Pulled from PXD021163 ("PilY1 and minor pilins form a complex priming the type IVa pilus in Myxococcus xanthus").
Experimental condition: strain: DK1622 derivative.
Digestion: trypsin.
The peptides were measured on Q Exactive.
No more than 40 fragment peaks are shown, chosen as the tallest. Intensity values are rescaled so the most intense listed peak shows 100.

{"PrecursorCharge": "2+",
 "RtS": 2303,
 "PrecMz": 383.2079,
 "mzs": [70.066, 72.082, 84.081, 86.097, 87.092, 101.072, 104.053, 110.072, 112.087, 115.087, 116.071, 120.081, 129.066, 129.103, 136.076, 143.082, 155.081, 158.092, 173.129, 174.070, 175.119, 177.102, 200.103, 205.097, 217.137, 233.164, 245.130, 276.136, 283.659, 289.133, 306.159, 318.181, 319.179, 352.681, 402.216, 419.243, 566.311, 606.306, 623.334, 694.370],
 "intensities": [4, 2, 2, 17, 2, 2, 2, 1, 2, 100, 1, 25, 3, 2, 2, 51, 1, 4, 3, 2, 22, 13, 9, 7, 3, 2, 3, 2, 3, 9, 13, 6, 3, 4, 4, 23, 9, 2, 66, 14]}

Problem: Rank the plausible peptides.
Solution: AAGFLMR
Probability correct: 99%
Runners-up: -

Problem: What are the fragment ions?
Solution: imm(L/I) (86.10), int. AG-28 (101.07), imm(M) (104.05), imm(R-17) (112.09), a2 (115.09), imm(F) (120.08), int. AG (129.07), b2 (143.08), y1-17 (158.09), y1 (175.12), int. GF-28 (177.10), b3 (200.10), int. GF (205.10), int. LM-28 (217.14), int. LM (245.13), int. AGF (276.14), y4^2 (283.66), y2-17 (289.13), y2 (306.16), int. GFL (318.18), y3-17 (402.22), y3 (419.24), y4 (566.31), y5-17 (606.31), y5 (623.33), y6 (694.37)

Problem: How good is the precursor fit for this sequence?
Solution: Computed m/z 383.2074, giving +1.2 ppm error.

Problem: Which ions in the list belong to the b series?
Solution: b2 and b3.

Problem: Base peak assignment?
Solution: The ion a2 accounts for m/z 115.087: the first 2 residues (AA), charge 1+, minus CO.